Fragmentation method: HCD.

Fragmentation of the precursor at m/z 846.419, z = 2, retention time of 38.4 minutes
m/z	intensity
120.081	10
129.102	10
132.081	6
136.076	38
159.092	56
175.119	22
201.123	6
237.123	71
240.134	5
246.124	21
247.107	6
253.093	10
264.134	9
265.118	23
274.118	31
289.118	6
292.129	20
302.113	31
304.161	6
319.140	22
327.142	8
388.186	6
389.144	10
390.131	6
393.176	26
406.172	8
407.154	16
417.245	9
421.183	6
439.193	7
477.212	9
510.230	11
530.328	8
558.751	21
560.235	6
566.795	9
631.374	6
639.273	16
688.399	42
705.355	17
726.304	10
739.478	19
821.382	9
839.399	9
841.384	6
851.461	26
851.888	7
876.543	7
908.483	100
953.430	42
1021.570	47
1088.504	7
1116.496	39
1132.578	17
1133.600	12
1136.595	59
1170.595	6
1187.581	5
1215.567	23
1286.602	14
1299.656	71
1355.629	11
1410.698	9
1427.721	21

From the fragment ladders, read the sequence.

The precursor ion at m/z 846.419 carries charge 2+, so its neutral mass is 1690.823 Da.

y series, read from the C-terminus, beginning at water plus a proton (19.018):
y1 175.119: +156.101 = R
y2 304.161: +129.042 = E
y3 417.245: +113.084 = L/I
y4 530.328: +113.083 = L/I
y5 631.374: +101.046 = T
y6 688.399: +57.025 = G
y7 851.461: +163.062 = Y
y8 908.483: +57.022 = G
y9 1021.570: +113.087 = L/I
y10 1136.595: +115.025 = D
y11 1299.656: +163.061 = Y
y12 1427.721: +128.065 = Q
Going from the last y ion to the whole peptide (MH+): 264.11 = tentatively T + Y, order unknown

b ions, from the N-terminus, starting at a proton (1.007):
b2 265.118: +264.111 = tentatively T + Y, order unknown
b3 393.176: +128.058 = Q

Result: [264.111]QYDLGYGTLLER, incomplete where a mass is shown. L is written for L/I.

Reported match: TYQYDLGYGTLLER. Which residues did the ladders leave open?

264.111: TY, 264.111 by calculation
Peptide mass: 1690.820 Da (calculated).

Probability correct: 99%
Peak labels:
- 136.08: imm(Y)
- 175.12: y_1
- 237.12: a_2
- 247.11: b_2-H2O
- 264.13: internal YQ-CO
- 265.12: b_2
- 292.13: internal YQ
- 304.16: y_2
- 393.18: b_3
- 407.15: internal QYD
- 417.25: y_3
- 530.33: y_4
- 631.37: y_5
- 688.40: y_6
- 705.36: y_12-H2O 2+
- 851.46: y_7
- 908.48: y_8
- 1021.57: y_9
- 1136.60: y_10
- 1299.66: y_11
- 1410.70: y_12-NH3
- 1427.72: y_12